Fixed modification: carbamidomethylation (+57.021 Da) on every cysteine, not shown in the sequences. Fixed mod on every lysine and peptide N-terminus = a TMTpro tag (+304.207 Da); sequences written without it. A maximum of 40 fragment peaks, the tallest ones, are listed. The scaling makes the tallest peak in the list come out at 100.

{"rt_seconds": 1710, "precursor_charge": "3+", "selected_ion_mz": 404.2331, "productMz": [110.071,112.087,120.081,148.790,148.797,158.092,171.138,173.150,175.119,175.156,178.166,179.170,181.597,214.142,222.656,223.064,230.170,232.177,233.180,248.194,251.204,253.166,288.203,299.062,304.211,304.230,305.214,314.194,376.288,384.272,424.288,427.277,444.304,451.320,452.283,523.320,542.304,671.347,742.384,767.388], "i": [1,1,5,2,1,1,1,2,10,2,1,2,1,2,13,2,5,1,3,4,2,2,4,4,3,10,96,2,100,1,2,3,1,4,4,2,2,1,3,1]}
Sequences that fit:
  FAEDLRR [0.95]
Chemical formula: C47[13C]7H88N14[15N]2O15; Calculated monoisotopic mass: 1209.6791 Da; Mass error: -1.3 ppm; Explained intensity: 48%; Backbone bonds with an ion: 4 of 6; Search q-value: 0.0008; Precursor neutral mass: 1209.677 Da
Fragment ions:
* 305.214 = whole tag
* 222.656 = y3^2+
* 175.119 = y1
* 120.081 = imm. F
* 452.283 = b1
* 742.384 = y6-NH3
* 427.277 = y3-NH3
* 314.194 = y2-NH3
* 542.304 = y4-NH3
* 424.288 = a1
* 214.142 = y3-NH3^2+
* 523.320 = b2
* 671.347 = y5-NH3
* 767.388 = b4
* 112.087 = imm. R-NH3
* 158.092 = y1-NH3
* 444.304 = y3

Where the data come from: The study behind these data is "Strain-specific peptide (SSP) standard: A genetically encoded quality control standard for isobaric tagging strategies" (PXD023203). The sample was taken from Mus musculus. Recorded for this sample: material: liver; mixed channels: liver from 8 mouse strains (129S1/SvImJ, A/J, C57BL/6J, CAST/EiJ, NOD/ShiLtJ, NZO/HlLtJ, PWK/PhJ, WSB/EiJ). The digestion used trypsin. The instrument in this experiment was Orbitrap Eclipse; ions were fragmented by HCD.